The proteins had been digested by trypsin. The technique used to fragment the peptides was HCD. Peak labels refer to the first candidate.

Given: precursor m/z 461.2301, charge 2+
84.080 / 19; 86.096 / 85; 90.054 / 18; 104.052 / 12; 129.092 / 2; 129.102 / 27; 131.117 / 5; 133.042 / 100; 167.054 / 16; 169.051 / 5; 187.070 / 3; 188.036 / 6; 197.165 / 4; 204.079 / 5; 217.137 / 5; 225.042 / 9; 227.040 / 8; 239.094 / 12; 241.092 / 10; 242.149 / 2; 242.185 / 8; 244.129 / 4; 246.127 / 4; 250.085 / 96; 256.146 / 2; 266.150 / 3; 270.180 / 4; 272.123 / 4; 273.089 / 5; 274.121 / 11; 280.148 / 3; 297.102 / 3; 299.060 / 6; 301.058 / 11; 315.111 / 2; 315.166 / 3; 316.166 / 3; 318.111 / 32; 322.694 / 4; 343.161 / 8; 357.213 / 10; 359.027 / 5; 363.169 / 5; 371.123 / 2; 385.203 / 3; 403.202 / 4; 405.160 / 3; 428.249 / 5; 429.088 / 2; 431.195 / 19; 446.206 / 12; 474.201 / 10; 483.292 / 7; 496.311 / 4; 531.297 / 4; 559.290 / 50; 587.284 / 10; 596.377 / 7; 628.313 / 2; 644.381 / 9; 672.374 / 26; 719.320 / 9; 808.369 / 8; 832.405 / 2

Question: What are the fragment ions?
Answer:
84.080	imm K-NH3
86.096	imm L/I
90.054	y1+
104.052	imm M
133.042	imm C(cam)
187.070	int(DA)
242.185	b2+
244.129	int(KD)
246.127	int(IC(+57.02)-CO)
250.085	y2+
274.121	int(IC(+57.02))
280.148	b5++
315.166	int(KDA)
316.166	int(AMI)
318.111	int(DAM)
357.213	b3+
363.169	y3+
405.160	int(MIC(+57.02))
428.249	b4+
431.195	int(DAMI)
446.206	int(KDAM)
531.297	a5+
559.290	b5+
644.381	a6+
672.374	b6+
808.369	y7+
832.405	b7+

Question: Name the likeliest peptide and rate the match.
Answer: IKDAMIC(+57.02)A
Estimated confidence: 99%